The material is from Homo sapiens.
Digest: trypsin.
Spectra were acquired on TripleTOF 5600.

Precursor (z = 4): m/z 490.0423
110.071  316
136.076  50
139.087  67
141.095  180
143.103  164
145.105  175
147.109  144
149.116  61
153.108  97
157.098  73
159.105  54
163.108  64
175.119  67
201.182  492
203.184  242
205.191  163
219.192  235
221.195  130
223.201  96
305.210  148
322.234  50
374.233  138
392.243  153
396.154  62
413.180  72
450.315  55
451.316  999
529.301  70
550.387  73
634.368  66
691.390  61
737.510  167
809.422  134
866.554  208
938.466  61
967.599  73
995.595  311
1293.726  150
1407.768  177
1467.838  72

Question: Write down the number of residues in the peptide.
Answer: Its length is 9 residues.

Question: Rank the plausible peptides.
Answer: [iTRAQ8plex]-K[iTRAQ8plex]EEPSNNVK[iTRAQ8plex]
Conf.: 0.99

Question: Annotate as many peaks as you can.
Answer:
- tag ion, 305.21
- int. PSNN, 413.18
- y1, 451.32
- y2, 550.39
- b1, 737.51
- b2, 866.55
- a3, 967.60
- b3, 995.60
- b6, 1293.73
- b7, 1407.77

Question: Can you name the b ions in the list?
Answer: b1, b2, b3, b6 and b7.

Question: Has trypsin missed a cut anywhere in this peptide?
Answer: n = 1; after K1.